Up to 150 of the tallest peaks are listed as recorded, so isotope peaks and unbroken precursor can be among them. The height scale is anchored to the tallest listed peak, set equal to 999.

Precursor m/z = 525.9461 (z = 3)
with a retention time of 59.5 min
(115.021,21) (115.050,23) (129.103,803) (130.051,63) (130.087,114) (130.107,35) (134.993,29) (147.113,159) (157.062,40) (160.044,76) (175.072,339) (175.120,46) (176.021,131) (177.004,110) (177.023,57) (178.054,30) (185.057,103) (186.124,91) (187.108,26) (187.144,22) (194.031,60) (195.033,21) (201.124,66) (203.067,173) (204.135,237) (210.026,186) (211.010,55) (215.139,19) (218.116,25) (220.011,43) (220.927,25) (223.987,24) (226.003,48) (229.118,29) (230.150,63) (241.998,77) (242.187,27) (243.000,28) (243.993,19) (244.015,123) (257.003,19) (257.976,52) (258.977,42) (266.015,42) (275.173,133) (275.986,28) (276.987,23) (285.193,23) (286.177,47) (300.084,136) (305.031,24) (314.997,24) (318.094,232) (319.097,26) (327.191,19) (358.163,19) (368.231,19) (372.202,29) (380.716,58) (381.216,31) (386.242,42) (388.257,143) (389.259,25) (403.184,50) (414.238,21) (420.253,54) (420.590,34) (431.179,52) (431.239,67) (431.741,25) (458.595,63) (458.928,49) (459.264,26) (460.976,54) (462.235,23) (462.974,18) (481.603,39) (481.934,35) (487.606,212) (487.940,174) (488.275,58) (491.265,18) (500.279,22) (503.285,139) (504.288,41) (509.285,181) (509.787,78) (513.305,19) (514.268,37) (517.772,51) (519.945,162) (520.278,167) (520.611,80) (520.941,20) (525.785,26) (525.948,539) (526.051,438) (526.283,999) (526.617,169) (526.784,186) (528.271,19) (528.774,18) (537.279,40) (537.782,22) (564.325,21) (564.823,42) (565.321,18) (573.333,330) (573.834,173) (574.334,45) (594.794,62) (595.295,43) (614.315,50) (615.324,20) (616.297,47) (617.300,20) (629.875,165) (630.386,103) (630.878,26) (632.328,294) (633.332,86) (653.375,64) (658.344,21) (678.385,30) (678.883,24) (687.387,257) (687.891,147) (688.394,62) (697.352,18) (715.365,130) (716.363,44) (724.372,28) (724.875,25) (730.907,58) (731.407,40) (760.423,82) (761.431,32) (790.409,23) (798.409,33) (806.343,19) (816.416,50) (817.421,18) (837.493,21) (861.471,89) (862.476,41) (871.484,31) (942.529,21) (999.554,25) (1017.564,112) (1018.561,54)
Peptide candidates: {"DSDIKGVTKEDLAGK": "very high, 99%"}
PTMs: none
Chemical formula: C66H114N18O26
Precursor error: +0.8 ppm
Matched intensity: 76%
Bond coverage: 14 of 14
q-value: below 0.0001
Precursor neutral mass: 1574.816 Da
Residues whose order the peaks leave open: none
Ions assigned:
* 526.283 = p+++ 13C
* 129.103 = y1-H2O
* 525.948 = p+++
* 175.072 = a2
* 573.333 = y11++
* 632.328 = y6
* 687.387 = y13++
* 204.135 = y2
* 318.094 = b3
* 487.606 = y14+++
* 509.285 = y10++
* 487.940 = y14+++ 13C
* 573.834 = y11++ 13C
* 203.067 = b2
* 526.617 = p+++ 13C2
* 520.278 = p-H2O+++ 13C
* 629.875 = y12++
* 519.945 = p-H2O+++
* 147.113 = y1
* 687.891 = y13++ 13C
* 388.257 = y4
* 503.285 = y5
* 300.084 = b3-H2O
* 275.173 = y3
* 715.365 = b7
* 130.087 = y1-NH3
* 1017.564 = y10
* 185.057 = b2-H2O
* 186.124 = y2-H2O
* 861.471 = y8
* 633.332 = y6 13C
* 760.423 = y7
* 520.611 = p-H2O+++ 13C2
* 509.787 = y10++ 13C
* 431.239 = y8++
* 201.124 = int VT
* 230.150 = int TK
* 458.595 = y13+++
* 688.394 = y13++ 13C2
* 594.794 = b11++
* 380.716 = y7++
* 488.275 = y14+++ 13C2
* 730.907 = y14++
* 1018.561 = y10 13C
* 420.253 = y12+++
* 431.179 = b4
* 403.184 = a4
* 816.416 = b8
* 614.315 = y6-H2O
* 458.928 = y13+++ 13C
* 616.297 = b6
* 574.334 = y11++ 13C2
* 716.363 = b7 13C
* 595.295 = b11++ 13C
* 386.242 = int KGVT
* 564.823 = y11-NH3++
* 504.288 = y5 13C
* 862.476 = y8 13C
* 731.407 = y14++ 13C
* 537.279 = b10++
* 130.107 = y1-H2O 13C
* 420.590 = y12+++ 13C
* 798.409 = b8-H2O
* 761.431 = y7 13C
* 381.216 = y7++ 13C
* 678.385 = y13-H2O++
* 229.118 = int DI
* 372.202 = y7-NH3++
* 242.187 = int IK
* 319.097 = b3 13C
* 187.108 = y2-NH3
* 459.264 = y13+++ 13C2
* 389.259 = y4 13C
* 999.554 = y10-H2O
* 431.741 = y8++ 13C
* 678.883 = y13-H2O++ 13C
* 285.193 = int KGV
* 537.782 = b10++ 13C
* 500.279 = y10-H2O++
* 564.325 = y11-H2O++
* 942.529 = y9-H2O
* 414.238 = int DIKG
* 615.324 = y6-H2O 13C
* 520.941 = p-H2O+++ 13C3
* 617.300 = b6 13C
* 358.163 = int EDL
* 528.271 = b10-H2O++
* 817.421 = b8 13C
* 565.321 = y11-NH3++ 13C
* 528.774 = b10-H2O++ 13C
* 697.352 = b7-H2O

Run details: Digest: trypsin. Recorded on Q Exactive.